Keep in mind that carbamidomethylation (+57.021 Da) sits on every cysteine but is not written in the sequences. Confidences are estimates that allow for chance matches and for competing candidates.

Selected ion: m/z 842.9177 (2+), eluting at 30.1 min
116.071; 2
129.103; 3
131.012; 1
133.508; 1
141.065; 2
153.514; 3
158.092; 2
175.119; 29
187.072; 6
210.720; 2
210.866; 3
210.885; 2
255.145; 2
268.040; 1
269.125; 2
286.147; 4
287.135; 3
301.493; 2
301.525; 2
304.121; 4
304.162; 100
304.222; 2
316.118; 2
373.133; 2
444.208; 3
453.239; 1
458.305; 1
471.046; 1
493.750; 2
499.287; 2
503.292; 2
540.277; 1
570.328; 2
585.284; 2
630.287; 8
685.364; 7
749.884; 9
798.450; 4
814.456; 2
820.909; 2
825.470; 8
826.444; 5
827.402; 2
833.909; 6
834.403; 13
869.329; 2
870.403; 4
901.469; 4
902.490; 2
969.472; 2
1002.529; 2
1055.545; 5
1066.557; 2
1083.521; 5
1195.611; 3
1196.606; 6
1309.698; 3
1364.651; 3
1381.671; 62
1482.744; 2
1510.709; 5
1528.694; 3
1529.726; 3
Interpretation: GEEGVLNVTRPNDER
Est. probability: 99%
Formula: C68H113N23O27
Calculated mass: 1683.8176 Da
Intensity explained: 76%
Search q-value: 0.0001
Taxon: Streptomyces peucetius
Matched peaks:
116.071; 2 n/a
129.103; 3 n/a
131.012; 1 n/a
133.508; 1 n/a
141.065; 2 n/a
153.514; 3 n/a
158.092; 2 y1-NH3
175.119; 29 y1
187.072; 6 b2
210.720; 2 n/a
210.866; 3 n/a
210.885; 2 n/a
255.145; 2 n/a
268.040; 1 n/a
269.125; 2 n/a
286.147; 4 y2-H2O
287.135; 3 y2-NH3
301.493; 2 n/a
301.525; 2 n/a
304.121; 4 n/a
304.162; 100 y2
304.222; 2 n/a
316.118; 2 b3
373.133; 2 b4
444.208; 3 n/a
453.239; 1 n/a
458.305; 1 n/a
471.046; 1 n/a
493.750; 2 y8 2+
499.287; 2 n/a
503.292; 2 n/a
540.277; 1 n/a
570.328; 2 n/a
585.284; 2 b6
630.287; 8 y5
685.364; 7 y12 2+
749.884; 9 y13 2+
798.450; 4 n/a
814.456; 2 n/a
820.909; 2 n/a
825.470; 8 n/a
826.444; 5 n/a
827.402; 2 n/a
833.909; 6 precursor-H2O 2+
834.403; 13 precursor-NH3 2+
869.329; 2 n/a
870.403; 4 y7-NH3
901.469; 4 n/a
902.490; 2 n/a
969.472; 2 y8-NH3
1002.529; 2 n/a
1055.545; 5 b10
1066.557; 2 n/a
1083.521; 5 y9-NH3
1195.611; 3 y10-H2O
1196.606; 6 y10-NH3
1309.698; 3 n/a
1364.651; 3 b13-NH3
1381.671; 62 b13
1482.744; 2 n/a
1510.709; 5 b14
1528.694; 3 n/a
1529.726; 3 n/a

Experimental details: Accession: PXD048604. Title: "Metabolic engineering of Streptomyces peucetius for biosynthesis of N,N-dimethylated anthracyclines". The sample originates from Streptomyces peucetius subsp. caesius. Peptides were generated by digestion with trypsin. Note that the data were acquired on Q Exactive HF with HCD fragmentation.